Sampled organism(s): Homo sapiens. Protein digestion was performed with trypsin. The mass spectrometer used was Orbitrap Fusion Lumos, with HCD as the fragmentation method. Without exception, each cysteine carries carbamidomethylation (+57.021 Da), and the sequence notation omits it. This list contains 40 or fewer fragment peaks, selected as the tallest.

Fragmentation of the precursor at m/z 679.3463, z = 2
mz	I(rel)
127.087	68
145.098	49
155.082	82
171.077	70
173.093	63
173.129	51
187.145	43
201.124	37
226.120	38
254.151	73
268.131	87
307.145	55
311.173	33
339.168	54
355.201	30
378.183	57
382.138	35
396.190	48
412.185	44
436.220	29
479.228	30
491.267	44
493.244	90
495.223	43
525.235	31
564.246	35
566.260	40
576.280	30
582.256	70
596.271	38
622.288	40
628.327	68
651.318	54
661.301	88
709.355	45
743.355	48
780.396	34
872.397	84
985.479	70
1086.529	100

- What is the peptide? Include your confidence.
  ATVTLEDHLACK
P(correct): 0.99

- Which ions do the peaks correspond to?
  - 1086.529: y9
- 493.244: y8^2
- 872.397: y7
- 155.082: b2-18
- 254.151: b3-18
- 985.479: y8
- 628.327: y5
- 173.093: b2
- 378.183: y3
- 307.145: y2
- 173.129: TV-28 internal
- 145.098: a2
- 743.355: y6
- 491.267: y4
- 495.223: LEDH internal
- 201.124: TV internal
- 382.138: EDH internal
- 355.201: b4-18

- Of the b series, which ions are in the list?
  b2.

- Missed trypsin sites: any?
  The peptide contains none.